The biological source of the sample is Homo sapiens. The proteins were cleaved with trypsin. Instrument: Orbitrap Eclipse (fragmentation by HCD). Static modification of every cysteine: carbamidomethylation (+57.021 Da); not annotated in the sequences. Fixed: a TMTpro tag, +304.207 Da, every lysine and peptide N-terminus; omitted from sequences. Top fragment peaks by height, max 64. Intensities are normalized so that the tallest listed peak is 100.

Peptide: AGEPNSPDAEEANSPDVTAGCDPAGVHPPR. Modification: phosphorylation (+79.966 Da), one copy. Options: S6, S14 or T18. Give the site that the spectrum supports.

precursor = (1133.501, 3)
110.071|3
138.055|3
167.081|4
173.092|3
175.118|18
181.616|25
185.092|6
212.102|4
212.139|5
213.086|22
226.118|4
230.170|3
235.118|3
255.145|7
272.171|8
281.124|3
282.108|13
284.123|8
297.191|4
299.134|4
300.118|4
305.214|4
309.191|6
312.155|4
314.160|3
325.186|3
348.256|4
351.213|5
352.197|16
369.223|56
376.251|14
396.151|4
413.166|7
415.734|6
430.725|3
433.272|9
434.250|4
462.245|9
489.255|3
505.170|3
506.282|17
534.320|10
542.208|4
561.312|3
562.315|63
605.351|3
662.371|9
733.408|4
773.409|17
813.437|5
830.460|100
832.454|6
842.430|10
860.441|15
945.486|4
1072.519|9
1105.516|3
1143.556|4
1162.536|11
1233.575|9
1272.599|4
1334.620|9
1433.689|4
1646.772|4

The modified residue is S14: AGEPNSPDAEEANS[Phospho]PDVTAGCDPAGVHPPR. y13+ at 1334.620 and y14+ at 1433.689: consistent with S14, not with T18. S14, not S6, is consistent with b6+ at 860.441, b8+ at 1072.519 and b10+ at 1272.599.

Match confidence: very high, 99%
Peaks accounted for:
ion	m/z
y1+	175.118
y2+	272.171
y3+	369.223
y4+	506.282
y5+	605.351
y6+	662.371
y7+	733.408
y8+	830.460
y8++	415.734
y9+	945.486
y10+	1105.516
y11+	1162.536
y12+	1233.575
y13+	1334.620
y14+	1433.689
b1+	376.251
b2+	433.272
b3+	562.315
b5+	773.409
b6+	860.441
b8+	1072.519
b9+	1143.556
b10+	1272.599
y2-NH3+	255.145
y3-H2O+	351.213
y3-NH3+	352.197
y4-NH3+	489.255
y8-NH3+	813.437
b6-H2O+	842.430
a1+	348.256
a3+	534.320
int SP-H2O	167.081
int TA	173.092
int SP	185.092
int PN	212.102
int PD	213.086
int PAG	226.118
int HP	235.118
int PNS-H2O	281.124
int SPD-H2O	282.108
int GEP	284.123
int PNS	299.134
int SPD	300.118
int PDV	312.155
int PAGV	325.186
int PDAE	413.166
int PAGVH	462.245
int PDAEE	542.208
imm. H	110.071
whole tag	305.214